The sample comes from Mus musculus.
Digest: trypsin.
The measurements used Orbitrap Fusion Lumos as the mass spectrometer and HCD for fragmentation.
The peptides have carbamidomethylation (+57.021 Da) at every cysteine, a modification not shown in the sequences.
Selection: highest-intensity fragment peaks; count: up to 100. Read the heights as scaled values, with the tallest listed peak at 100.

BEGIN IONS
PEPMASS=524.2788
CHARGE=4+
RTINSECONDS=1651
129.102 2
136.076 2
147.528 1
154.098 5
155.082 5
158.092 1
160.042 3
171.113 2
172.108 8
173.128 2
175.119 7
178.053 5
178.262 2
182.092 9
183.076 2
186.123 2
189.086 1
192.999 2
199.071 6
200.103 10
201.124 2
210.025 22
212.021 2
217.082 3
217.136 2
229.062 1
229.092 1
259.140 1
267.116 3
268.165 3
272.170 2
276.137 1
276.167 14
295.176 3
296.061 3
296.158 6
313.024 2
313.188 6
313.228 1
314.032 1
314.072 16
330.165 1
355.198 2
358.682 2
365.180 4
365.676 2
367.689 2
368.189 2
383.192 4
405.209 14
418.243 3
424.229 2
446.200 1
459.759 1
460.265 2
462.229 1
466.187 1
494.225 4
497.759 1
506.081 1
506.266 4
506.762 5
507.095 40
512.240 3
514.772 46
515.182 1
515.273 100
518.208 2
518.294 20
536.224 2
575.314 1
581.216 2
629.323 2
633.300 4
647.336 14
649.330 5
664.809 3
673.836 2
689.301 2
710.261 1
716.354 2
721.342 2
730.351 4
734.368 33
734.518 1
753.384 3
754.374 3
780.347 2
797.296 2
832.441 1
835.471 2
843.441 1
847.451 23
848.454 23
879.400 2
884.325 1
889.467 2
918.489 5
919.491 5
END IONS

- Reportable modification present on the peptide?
  The answer is yes: oxidation on M4.

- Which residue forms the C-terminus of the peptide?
  Arginine (R).

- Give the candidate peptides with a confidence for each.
  1) GIIM(ox)DSSISKQALSEIETR, good, 90%

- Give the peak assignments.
  158.092: y1-NH3, 171.113: b2, 172.108: int(QA-CO), 173.128: int(SI-CO), 175.119: y1, 189.086: int(SE-CO), 199.071: int(SE-H2O), 200.103: int(QA), 201.124: int(SI), 217.082: int(SE), 259.140: y2-NH3, 276.167: y2, 313.188: int(QAL), 330.165: int(LSE), 358.682: y6-H2O^2, 367.689: y6^2, 405.209: y3, 424.229: y7^2, 514.772: y9-H2O^2, 518.294: y4, 629.323: y5-H2O, 647.336: y5, 716.354: y6-H2O, 734.368: y6, 847.451: y7, 848.454: y7 isotope, 918.489: y8, 919.491: y8 isotope

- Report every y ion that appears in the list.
  y1, y2, y3, y4, y5, y6, y7 and y8.

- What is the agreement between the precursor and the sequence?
  A theoretical m/z of 524.2741 puts the error at +8.9 ppm.

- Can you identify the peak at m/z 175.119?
  The signal at m/z 175.119 corresponds to y1, namely the last residue (R), charge 1+.